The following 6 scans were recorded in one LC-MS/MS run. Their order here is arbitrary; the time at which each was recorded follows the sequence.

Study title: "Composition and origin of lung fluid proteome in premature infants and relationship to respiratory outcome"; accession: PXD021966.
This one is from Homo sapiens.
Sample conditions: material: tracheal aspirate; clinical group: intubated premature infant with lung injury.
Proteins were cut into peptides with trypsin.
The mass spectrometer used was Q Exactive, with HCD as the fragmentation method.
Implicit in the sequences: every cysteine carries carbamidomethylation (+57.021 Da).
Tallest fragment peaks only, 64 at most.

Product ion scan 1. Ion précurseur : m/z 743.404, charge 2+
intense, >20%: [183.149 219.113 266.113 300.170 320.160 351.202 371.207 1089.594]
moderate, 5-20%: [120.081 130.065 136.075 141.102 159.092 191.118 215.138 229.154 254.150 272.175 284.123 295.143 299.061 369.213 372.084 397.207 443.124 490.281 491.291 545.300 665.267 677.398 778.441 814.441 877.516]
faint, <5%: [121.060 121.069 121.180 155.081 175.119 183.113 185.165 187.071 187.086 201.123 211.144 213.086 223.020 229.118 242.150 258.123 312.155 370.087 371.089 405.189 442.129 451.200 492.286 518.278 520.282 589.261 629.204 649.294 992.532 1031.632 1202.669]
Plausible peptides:
- EGPIPDVTFELLR, probability 99%
Explained peaks:
- 120.081: imm(F)
- 175.119: y1
- 187.071: b2
- 266.113: b3-H2O
- 284.123: b3
- 312.155: int PDV
- 369.213: a4
- 397.207: b4
- 545.300: y9 2+
- 677.398: y5
- 778.441: y6
- 877.516: y7
- 992.532: y8
- 1089.594: y9
- 1202.669: y10
Elution time: 85.4 minutes

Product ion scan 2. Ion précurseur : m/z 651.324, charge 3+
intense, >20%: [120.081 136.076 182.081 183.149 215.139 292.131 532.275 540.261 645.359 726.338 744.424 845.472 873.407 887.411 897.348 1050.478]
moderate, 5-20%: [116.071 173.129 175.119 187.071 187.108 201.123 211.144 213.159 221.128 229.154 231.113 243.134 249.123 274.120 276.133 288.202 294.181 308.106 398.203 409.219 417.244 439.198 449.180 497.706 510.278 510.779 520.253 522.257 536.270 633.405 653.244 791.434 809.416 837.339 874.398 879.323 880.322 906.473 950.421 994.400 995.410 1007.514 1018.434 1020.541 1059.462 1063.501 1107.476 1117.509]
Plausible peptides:
- DGLHNMGGDPITVIDEIR, probability 99%
Explained peaks:
- 175.119: y1
- 288.202: y2
- 417.244: y3
- 449.180: b9 2+
- 497.706: b10 2+
- 532.275: y4
- 645.359: y5
- 744.424: y6
- 845.472: y7
- 880.322: b9-NH3
- 897.348: b9
- 994.400: b10
- 995.410: b10 isotope
- 1107.476: b11
Elution time: 75.1 minutes

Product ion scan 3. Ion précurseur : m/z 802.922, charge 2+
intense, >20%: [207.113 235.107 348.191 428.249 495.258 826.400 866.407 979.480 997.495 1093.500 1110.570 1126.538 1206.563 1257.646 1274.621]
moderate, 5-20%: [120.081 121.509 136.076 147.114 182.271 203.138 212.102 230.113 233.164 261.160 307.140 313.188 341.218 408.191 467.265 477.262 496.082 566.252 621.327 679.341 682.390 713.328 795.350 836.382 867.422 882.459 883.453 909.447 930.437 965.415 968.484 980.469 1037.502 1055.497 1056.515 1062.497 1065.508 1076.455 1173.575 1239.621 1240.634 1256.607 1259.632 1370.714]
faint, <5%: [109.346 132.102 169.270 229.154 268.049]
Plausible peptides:
- AYIFIDEAHITQAL, probability 99%
Explained peaks:
- 120.081: imm(F)
- 132.102: y1
- 136.076: imm(Y)
- 203.138: y2
- 207.113: a2
- 212.102: int TQ-H2O
- 230.113: int TQ
- 233.164: int IF-CO
- 235.107: b2
- 261.160: int IF
- 313.188: y3-H2O
- 348.191: b3
- 467.265: a4
- 495.258: b4
- 682.390: y6
- 882.459: y8
- 979.480: y9-H2O
- 980.469: y9-NH3
- 997.495: y9
- 1110.570: y10
- 1173.575: b10
- 1239.621: y11-H2O
- 1240.634: y11-NH3
- 1256.607: b11-H2O
- 1257.646: y11
- 1274.621: b11
- 1370.714: y12
Elution time: 81.3 minutes

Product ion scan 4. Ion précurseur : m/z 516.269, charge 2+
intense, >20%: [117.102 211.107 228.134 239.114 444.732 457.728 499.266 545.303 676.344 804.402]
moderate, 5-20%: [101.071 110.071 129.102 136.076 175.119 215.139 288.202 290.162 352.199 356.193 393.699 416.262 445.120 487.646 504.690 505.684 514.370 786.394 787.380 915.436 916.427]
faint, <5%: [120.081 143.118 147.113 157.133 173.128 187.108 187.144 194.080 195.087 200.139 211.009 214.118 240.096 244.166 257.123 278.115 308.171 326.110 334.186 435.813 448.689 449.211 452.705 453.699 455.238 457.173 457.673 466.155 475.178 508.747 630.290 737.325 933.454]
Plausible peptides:
- VQQMEQLR, probability 99%
Explained peaks:
- 101.071: imm(Q)
- 175.119: y1
- 200.139: a2
- 211.107: b2-NH3
- 228.134: b2
- 257.123: int QQ
- 288.202: y2
- 356.193: b3
- 393.699: y6-H2O 2+
- 416.262: y3
- 457.728: y7-H2O 2+
- 545.303: y4
- 676.344: y5
- 786.394: y6-H2O
- 787.380: y6-NH3
- 804.402: y6
- 915.436: y7-NH3
Elution time: 33.5 minutes

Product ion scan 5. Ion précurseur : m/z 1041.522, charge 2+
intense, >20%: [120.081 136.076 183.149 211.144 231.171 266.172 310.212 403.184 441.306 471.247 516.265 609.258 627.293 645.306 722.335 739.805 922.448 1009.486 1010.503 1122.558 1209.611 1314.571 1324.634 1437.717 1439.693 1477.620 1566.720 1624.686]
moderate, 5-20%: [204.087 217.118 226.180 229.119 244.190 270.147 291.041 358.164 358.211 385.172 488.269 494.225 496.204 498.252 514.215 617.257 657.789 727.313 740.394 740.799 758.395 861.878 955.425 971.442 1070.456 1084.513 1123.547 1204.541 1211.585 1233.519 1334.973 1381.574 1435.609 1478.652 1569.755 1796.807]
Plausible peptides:
- SSIDLEIDSLSSLLDDMTK, probability 90%
Explained peaks:
- 270.147: b3-H2O
- 385.172: b4-H2O
- 403.184: b4
- 471.247: int IDLE
- 488.269: a5
- 494.225: y4
- 498.252: b5-H2O
- 516.265: b5
- 609.258: y5
- 627.293: b6-H2O
- 645.306: b6
- 722.335: y6
- 740.394: b7-H2O
- 758.395: b7
- 922.448: y8
- 1009.486: y9
- 1122.558: y10
- 1209.611: y11
- 1324.634: y12
- 1437.717: y13
Elution time: 102.7 minutes

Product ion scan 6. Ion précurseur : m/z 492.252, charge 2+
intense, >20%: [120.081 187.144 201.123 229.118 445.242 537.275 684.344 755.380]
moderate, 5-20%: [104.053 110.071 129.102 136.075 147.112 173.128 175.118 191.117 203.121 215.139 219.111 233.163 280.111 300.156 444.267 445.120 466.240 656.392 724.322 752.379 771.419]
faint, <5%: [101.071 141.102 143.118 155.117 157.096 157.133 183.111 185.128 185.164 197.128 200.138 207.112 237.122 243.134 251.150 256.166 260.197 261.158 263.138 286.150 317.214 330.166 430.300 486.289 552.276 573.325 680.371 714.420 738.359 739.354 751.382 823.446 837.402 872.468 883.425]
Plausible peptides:
- DIAFAYQR, probability 98%
Explained peaks:
- 101.071: imm(Q)
- 120.081: imm(F)
- 136.075: imm(Y)
- 157.133: int IA-CO
- 175.118: y1
- 185.128: int IA
- 191.117: int AF-CO
- 201.123: a2
- 219.111: int AF
- 229.118: b2
- 286.150: y2-NH3
- 300.156: b3
- 466.240: y3
- 537.275: y4
- 684.344: y5
- 738.359: y6-NH3
- 755.380: y6
Elution time: 51.6 minutes